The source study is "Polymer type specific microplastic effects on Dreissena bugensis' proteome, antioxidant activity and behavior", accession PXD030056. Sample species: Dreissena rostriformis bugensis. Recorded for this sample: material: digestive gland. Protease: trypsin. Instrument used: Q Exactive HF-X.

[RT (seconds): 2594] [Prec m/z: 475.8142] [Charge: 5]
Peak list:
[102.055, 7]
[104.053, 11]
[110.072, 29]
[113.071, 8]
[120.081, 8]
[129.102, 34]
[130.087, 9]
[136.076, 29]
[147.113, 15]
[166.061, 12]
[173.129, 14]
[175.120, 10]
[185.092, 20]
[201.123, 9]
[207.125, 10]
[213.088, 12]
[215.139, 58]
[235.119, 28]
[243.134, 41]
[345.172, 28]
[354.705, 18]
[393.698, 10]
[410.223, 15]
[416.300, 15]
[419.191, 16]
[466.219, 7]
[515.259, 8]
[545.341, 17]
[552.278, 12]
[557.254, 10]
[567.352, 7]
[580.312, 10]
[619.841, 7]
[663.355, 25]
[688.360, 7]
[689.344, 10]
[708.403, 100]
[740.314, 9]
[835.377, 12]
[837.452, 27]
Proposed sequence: DPAGMPHPDGNKDLYDHSHGSK
Conf.: about even, 60%
Observed mass: 2374.035 Da
Fragment annotation: imm(M) 104.053; imm(H) 110.072; y1-H2O 129.102; y1-NH3 130.087; imm(Y) 136.076; y1 147.113; a2 185.092; b2 213.088; y19^5 419.191; y5 515.259; y15+++ 557.254; y15++ 835.377